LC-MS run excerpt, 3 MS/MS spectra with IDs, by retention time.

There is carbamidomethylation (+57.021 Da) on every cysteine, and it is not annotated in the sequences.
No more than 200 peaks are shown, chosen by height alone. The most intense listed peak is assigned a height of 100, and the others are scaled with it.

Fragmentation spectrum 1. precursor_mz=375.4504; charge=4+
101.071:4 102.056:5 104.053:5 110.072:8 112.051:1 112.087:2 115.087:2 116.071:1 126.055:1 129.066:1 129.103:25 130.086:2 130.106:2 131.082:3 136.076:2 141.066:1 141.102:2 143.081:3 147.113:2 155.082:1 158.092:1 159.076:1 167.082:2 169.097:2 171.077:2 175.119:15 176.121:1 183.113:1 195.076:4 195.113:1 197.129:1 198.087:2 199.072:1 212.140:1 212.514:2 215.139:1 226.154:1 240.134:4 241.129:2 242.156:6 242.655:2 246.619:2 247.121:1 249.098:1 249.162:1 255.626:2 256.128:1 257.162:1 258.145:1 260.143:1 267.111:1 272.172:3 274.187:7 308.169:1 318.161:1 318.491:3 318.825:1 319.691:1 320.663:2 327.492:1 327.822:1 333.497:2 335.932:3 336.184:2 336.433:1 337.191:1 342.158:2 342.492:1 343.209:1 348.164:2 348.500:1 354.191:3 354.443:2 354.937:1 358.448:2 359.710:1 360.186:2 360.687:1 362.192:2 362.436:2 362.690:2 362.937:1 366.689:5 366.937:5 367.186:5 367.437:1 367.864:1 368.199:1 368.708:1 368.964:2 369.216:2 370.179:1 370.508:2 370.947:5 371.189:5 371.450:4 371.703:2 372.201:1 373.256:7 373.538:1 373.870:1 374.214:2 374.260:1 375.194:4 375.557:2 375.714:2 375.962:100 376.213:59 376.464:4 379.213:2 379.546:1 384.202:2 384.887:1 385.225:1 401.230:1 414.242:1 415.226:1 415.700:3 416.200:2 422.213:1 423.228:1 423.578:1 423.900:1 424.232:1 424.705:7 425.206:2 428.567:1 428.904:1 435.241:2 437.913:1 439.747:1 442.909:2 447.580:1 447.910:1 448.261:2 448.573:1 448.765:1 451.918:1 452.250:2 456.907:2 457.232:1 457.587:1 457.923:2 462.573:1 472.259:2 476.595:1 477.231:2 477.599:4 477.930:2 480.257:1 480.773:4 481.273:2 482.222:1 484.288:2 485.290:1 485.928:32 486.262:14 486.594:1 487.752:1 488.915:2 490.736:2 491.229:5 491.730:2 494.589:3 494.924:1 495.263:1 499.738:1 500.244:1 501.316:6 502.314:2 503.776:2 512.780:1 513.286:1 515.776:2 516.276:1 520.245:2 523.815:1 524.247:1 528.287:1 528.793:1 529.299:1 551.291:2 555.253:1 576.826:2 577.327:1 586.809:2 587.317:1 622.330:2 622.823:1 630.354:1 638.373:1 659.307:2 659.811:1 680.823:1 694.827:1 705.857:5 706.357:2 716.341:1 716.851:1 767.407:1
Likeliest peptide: QSMKEKEHQVVR (confidence 0.99)
Ion assignments: {"175.119": "y1", "274.187": "y2", "373.256": "y3", "501.316": "y4", "638.373": "y5", "319.691": "y5++", "448.261": "y7++", "512.780": "y8++", "576.826": "y9++", "384.887": "y9+++", "428.567": "y10+++", "366.689": "b6++", "499.738": "b8++", "333.497": "b8+++", "158.092": "y1-NH3", "257.162": "y2-NH3", "484.288": "y4-NH3", "439.747": "y7-NH3++", "503.776": "y8-H2O++", "198.087": "b2-H2O", "199.072": "b2-NH3", "490.736": "b8-H2O++", "491.229": "b8-NH3++", "555.253": "b9-NH3++", "101.071": "a1", "370.947": "precursor-H2O++++", "524.247": "internal EKEH", "102.056": "imm(E)", "104.053": "imm(M)", "110.072": "imm(H)", "112.087": "imm(R-NH3)", "176.121": "y1 13C", "428.904": "y10+++ 13C", "448.765": "y7++ 13C", "485.290": "y4-NH3 13C", "491.730": "b8-NH3++ 13C", "513.286": "y8++ 13C", "577.327": "y9++ 13C"}

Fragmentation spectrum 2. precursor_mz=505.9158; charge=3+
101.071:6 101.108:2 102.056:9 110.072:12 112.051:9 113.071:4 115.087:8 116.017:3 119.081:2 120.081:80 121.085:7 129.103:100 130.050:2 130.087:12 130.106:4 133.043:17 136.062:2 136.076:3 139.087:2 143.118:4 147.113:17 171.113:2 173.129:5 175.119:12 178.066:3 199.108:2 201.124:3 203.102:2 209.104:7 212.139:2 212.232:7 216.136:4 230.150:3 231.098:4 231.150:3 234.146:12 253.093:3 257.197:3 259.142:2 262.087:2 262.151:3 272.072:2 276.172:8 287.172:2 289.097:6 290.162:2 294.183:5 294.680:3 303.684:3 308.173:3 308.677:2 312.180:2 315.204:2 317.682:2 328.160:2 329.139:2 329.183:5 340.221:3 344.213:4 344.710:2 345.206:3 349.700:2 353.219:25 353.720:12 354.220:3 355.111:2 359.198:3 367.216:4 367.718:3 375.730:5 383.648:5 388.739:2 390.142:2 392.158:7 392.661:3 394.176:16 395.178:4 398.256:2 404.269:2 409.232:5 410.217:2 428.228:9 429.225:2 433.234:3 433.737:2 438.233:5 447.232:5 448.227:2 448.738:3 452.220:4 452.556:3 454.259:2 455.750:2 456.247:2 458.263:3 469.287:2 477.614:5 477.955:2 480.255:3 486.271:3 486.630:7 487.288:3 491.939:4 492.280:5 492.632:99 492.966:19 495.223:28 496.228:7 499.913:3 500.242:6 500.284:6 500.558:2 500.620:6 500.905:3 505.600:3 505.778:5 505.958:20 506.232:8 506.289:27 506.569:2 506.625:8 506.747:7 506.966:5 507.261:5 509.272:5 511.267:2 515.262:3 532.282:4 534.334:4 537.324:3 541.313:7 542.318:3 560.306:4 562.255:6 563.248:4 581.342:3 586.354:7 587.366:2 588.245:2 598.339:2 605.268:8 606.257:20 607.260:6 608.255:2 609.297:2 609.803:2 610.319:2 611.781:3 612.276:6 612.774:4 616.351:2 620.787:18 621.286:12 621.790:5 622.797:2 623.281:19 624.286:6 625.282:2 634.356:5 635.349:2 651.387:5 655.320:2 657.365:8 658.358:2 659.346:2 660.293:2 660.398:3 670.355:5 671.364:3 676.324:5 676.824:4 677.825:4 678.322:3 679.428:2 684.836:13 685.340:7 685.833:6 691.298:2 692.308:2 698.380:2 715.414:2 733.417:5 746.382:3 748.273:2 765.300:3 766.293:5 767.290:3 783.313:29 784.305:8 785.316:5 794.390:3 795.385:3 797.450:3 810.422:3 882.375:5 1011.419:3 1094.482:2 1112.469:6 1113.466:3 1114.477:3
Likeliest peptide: FKKTEVCQTCSK (confidence 0.99)
Ion assignments: {"147.113": "y1", "234.146": "y2", "394.176": "y3", "495.223": "y4", "623.281": "y5", "783.313": "y6", "392.158": "y6++", "882.375": "y7", "1011.419": "y8", "1112.469": "y9", "620.787": "y10++", "684.836": "y11++", "276.172": "b2", "404.269": "b3", "634.356": "b5", "317.682": "b5++", "733.417": "b6", "367.216": "b6++", "447.232": "b7++", "511.267": "b8++", "129.103": "y1-H2O", "130.087": "y1-NH3", "216.136": "y2-H2O", "605.268": "y5-H2O", "606.257": "y5-NH3", "765.300": "y6-H2O", "766.293": "y6-NH3", "383.648": "y6-NH3++", "611.781": "y10-H2O++", "612.276": "y10-NH3++", "676.324": "y11-NH3++", "259.142": "b2-NH3", "616.351": "b5-H2O", "715.414": "b6-H2O", "499.913": "precursor-H2O+++", "500.242": "precursor-NH3+++", "390.142": "internal CQT", "458.263": "internal KTEV", "487.288": "internal KKTE", "101.071": "imm(Q)", "101.108": "imm(K)", "102.056": "imm(E)", "120.081": "imm(F)", "133.043": "imm(C(cam))", "121.085": "imm(F) 13C", "130.106": "y1-H2O 13C", "367.718": "b6++ 13C", "392.661": "y6++ 13C", "395.178": "y3 13C", "496.228": "y4 13C", "607.260": "y5-NH3 13C", "612.774": "y10-NH3++ 13C", "621.286": "y10++ 13C", "621.790": "y10++ 13C2", "624.286": "y5 13C", "676.824": "y11-NH3++ 13C", "685.340": "y11++ 13C", "767.290": "y6-NH3 13C", "1113.466": "y9 13C", "1114.477": "y9 13C2"}

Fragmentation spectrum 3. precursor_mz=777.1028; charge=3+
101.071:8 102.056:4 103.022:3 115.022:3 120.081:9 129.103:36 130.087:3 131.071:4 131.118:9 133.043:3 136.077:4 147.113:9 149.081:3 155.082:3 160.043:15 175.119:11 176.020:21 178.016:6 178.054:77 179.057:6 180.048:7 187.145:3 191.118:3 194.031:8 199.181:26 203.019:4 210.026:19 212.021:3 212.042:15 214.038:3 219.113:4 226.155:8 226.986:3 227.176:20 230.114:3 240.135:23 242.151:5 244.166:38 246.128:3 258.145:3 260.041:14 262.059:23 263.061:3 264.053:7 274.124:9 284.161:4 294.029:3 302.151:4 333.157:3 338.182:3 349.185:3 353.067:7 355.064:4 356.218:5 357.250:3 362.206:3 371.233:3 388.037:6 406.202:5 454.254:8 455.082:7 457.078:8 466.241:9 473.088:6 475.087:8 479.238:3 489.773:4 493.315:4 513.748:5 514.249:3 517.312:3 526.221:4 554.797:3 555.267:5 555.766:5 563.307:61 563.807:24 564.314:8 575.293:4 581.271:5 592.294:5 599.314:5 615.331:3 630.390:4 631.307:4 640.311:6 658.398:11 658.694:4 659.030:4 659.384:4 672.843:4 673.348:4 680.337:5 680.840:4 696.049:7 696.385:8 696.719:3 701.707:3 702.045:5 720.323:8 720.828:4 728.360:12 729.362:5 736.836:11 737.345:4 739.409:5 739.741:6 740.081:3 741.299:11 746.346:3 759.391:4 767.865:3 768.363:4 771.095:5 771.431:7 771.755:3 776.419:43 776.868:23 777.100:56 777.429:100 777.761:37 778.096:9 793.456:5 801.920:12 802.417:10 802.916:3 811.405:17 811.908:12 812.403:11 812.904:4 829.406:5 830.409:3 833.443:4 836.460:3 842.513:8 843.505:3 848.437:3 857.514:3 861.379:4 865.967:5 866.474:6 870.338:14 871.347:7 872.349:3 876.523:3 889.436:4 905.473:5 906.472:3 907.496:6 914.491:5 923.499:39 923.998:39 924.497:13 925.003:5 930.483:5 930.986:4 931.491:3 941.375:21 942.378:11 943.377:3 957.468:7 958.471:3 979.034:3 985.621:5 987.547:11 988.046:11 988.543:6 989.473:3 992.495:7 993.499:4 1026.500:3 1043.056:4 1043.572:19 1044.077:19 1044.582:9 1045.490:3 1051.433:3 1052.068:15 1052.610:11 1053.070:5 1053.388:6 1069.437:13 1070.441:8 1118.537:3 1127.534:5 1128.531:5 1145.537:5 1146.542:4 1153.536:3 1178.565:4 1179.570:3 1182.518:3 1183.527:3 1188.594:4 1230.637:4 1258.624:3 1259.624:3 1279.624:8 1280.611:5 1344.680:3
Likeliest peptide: LLEKPYVRDDDKAKPGFLPK (confidence 0.90)
Ion assignments: {"147.113": "y1", "244.166": "y2", "357.250": "y3", "658.398": "y6", "985.621": "y9", "493.315": "y9++", "923.499": "y16++", "987.547": "y17++", "1052.068": "y18++", "739.409": "y19+++", "227.176": "b2", "356.218": "b3", "843.505": "b7", "615.331": "b10++", "1344.680": "b11", "672.843": "b11++", "836.460": "b14++", "1043.572": "b18++", "129.103": "y1-H2O", "130.087": "y1-NH3", "226.155": "y2-H2O", "865.967": "y15-H2O++", "914.491": "y16-H2O++", "979.034": "y17-NH3++", "1043.056": "y18-H2O++", "199.181": "a2", "771.095": "precursor-H2O+++", "777.100": "precursor+++", "302.151": "internal PGF", "746.346": "internal PYVRDD", "102.056": "imm(E)", "120.081": "imm(F)", "136.077": "imm(Y)", "673.348": "b11++ 13C", "739.741": "y19+++ 13C", "740.081": "y19+++ 13C2", "771.431": "precursor-H2O+++ 13C", "777.429": "precursor+++ 13C", "777.761": "precursor+++ 13C2", "778.096": "precursor+++ 13C3", "866.474": "y15-H2O++ 13C", "923.998": "y16++ 13C", "924.497": "y16++ 13C2", "925.003": "y16++ 13C3", "988.046": "y17++ 13C", "988.543": "y17++ 13C2", "1044.077": "b18++ 13C", "1044.582": "b18++ 13C2"}

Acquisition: The sample analysed here came from Homo sapiens. Recorded for this sample: treatment: anti-DDX4 immunoprecipitation; extract: immunoprecipitate. The proteins were cleaved with trypsin. The peptide ions were fragmented by HCD; the mass spectrometer was LTQ Orbitrap Elite.